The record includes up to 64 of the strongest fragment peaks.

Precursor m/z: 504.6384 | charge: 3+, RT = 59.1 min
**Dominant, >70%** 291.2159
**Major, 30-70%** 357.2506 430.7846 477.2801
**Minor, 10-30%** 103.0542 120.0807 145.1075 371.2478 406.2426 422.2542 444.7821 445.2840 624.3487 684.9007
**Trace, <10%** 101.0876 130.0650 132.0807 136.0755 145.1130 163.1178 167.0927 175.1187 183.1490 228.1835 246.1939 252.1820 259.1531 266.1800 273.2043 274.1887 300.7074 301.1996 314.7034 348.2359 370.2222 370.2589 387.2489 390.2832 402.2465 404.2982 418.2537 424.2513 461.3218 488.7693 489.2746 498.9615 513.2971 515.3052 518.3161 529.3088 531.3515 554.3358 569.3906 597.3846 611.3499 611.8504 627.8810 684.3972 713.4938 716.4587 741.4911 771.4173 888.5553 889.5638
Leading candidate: [iTRAQ4plex]-NK[iTRAQ4plex]PLFFADK[iTRAQ4plex] (prob. 0.99)
Modifications: an iTRAQ 4-plex tag on the N-terminus, an iTRAQ 4-plex tag on K2 and an iTRAQ 4-plex tag on K9; Molecular formula: C64[13C]9H114N15[15N]3O16; Theoretical neutral mass: 1510.8873 Da; Mass error: +4.0 ppm; Share of listed intensity explained: 52%; Cleavages seen: 8 of 8; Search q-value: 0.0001; Protein match: Annexin A6 (ANXA6, P08133); Species: Homo sapiens; Observed mass: 1510.893 Da; Order taken from the database: none
Matched peaks:
m/z 120.0807: F immonium
m/z 259.1531: b(1)
m/z 266.1800: b(2)++
m/z 273.2043: y(1)-H2O
m/z 274.1887: y(1)-NH3
m/z 291.2159: y(1)
m/z 314.7034: b(3)++
m/z 370.2589: internal K[iTRAQ4plex]P
m/z 371.2478: b(4)++
m/z 406.2426: y(2)
m/z 444.7821: b(5)++
m/z 445.2840: b(5)++ isotope
m/z 477.2801: y(3)
m/z 498.9615: prec-NH3+++
m/z 518.3161: b(6)++
m/z 531.3515: b(2)
m/z 611.3499: b(8)++
m/z 611.8504: b(8)++ isotope
m/z 624.3487: y(4)
m/z 713.4938: a(4)
m/z 741.4911: b(4)
m/z 771.4173: y(5)
m/z 888.5553: b(5)
m/z 889.5638: b(5) isotope

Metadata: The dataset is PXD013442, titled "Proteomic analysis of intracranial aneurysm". The biological source of the sample is Homo sapiens. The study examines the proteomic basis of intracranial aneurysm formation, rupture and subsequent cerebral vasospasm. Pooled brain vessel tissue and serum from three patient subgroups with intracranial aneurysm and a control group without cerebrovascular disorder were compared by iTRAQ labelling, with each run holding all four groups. Experimental condition: material: brain vessel tissue; groups in itraq mix: control and three intracranial aneurysm subgroups (pooled). The proteins underwent trypsin digestion. Instrument and fragmentation method: LTQ Orbitrap, HCD.